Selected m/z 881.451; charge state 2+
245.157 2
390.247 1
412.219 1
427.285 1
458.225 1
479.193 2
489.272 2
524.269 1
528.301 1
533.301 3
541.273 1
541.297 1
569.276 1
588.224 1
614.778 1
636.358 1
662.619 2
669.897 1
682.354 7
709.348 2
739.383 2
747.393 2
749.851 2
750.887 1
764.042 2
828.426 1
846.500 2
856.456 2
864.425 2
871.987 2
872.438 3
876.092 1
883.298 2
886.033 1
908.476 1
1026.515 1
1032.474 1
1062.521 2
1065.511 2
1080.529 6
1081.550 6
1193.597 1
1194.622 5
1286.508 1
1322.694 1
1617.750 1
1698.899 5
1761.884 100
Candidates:
1. GPDWILGEM(+15.99)K(+86.04)TSGLR (toss-up, 40%)
2. other (toss-up, 60%)
Observed mass: 1760.887 Da
Ion assignments:
245.157 2 none
390.247 1 none
412.219 1 none
427.285 1 none
458.225 1 none
479.193 2 none
489.272 2 none
524.269 1 none
528.301 1 none
533.301 3 y5
541.273 1 a5
541.297 1 none
569.276 1 b5
588.224 1 none
614.778 1 none
636.358 1 none
662.619 2 none
669.897 1 none
682.354 7 b6
709.348 2 b12^2
739.383 2 b7
747.393 2 none
749.851 2 none
750.887 1 none
764.042 2 none
828.426 1 none
846.500 2 none
856.456 2 none
864.425 2 none
871.987 2 none
872.438 3 parent-18^2
876.092 1 none
883.298 2 none
886.033 1 none
908.476 1 none
1026.515 1 none
1032.474 1 none
1062.521 2 y9-18
1065.511 2 none
1080.529 6 y9
1081.550 6 none
1193.597 1 y10
1194.622 5 none
1286.508 1 none
1322.694 1 none
1617.750 1 none
1698.899 5 none
1761.884 100 parent

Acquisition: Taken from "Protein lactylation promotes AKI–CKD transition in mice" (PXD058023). Organism(s): Mus musculus. Conditions of this sample: material: kidney. enzyme=trypsin. Mass spectrometer used: timsTOF Pro. Where isotope peaks gave a fragment's charge, it was converted to its singly charged m/z.